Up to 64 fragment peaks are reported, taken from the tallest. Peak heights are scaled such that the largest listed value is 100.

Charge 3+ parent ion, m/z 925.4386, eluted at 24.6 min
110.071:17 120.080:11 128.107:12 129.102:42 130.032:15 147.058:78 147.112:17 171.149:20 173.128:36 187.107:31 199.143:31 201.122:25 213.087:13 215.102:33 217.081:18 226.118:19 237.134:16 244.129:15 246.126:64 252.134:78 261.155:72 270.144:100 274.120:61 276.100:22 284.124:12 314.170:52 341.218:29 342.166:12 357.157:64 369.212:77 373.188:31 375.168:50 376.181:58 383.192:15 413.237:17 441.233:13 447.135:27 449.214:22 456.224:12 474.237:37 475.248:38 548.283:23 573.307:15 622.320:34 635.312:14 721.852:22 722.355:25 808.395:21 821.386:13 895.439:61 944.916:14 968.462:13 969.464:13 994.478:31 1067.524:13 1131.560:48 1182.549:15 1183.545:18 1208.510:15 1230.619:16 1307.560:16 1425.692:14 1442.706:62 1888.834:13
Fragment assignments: imm(H) 110.071, imm(F) 120.080, y_1-H2O 129.102, y_1 147.112, a_2 173.128, b_2 201.122, y_2-NH3 244.129, y_2 261.155, internal VVD 314.170, b_3-H2O 357.157, internal C(+71.04)VV 373.188, b_3 375.168, y_3 376.181, internal VVVD 413.237, internal SEDD 447.135, internal PDVH 449.214, b_4-H2O 456.224, b_4 474.237, y_4 475.248, internal PDVHV 548.283, b_5 573.307, y_5 622.320, internal PDVHVS 635.312, y_12++ 721.852, y_12++ isotope 722.355, y_6 808.395, y_16++ 944.916, y_9 1131.560, y_10 1230.619, y_12 1442.706, y_16 1888.834
Proposed peptides:
1. VTC(+71.04)VVVDVSEDDPDVHVSWFVDNK | probable, 90%
PTMs: propionamide on C3; Molecular formula: C122H184N30O42S; Bond coverage: 14 of 23; Order taken from the database: V1-T2, V6-V8, S9-D12, P13-D14, H16-S18

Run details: Protein cleavage by trypsin. Acquired on Orbitrap Fusion Lumos with HCD.